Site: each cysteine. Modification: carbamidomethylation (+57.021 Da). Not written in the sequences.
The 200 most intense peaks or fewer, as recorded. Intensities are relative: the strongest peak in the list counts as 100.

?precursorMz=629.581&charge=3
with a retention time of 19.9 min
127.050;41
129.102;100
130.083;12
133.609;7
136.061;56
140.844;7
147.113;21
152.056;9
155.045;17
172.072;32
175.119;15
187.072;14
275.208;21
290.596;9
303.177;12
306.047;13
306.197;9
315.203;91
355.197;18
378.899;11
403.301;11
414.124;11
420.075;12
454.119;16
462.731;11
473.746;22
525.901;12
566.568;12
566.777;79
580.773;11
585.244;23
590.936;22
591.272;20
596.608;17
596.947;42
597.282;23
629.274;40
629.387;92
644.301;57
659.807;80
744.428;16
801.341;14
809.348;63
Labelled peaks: 129.102 = y1-H2O+, 315.203 = y5++, 659.807 = y12++, 566.777 = y10++, 809.348 = y15-H3PO4++, 172.072 = b2+, 473.746 = y8++, 275.208 = y2+, 147.113 = y1+, 355.197 = int(PEK), 155.045 = b2-NH3+, 744.428 = y6+, 187.072 = int(GE), 403.301 = y3+, 306.197 = y5-H2O++
Peptide: GNDS[Phospho]DGEGESDDPEKKK [very high, 99%]
PTMs: phosphorylation on S4 | Formula: C70H112N21O38P | Calculated monoisotopic mass: 1885.7215 Da | Matched intensity: 49% | Order not shown by the fragments: G1-N2, D3-D5, G6-E7, G8-E9, S10-D11, P13-E14

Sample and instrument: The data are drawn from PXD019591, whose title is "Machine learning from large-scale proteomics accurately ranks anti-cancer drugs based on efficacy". The sample was prepared from Homo sapiens. Proteomic and phosphoproteomic profiling of a panel of AML, esophageal and hepatocellular carcinoma cell lines, each grown in three independent cultures, to train a machine learning model that ranks anti-cancer drugs by efficacy. Runs are basal profiles without drug treatment. Experimental condition: material: cancer cell line. The digest was prepared with trypsin. Instrument | Q Exactive Plus.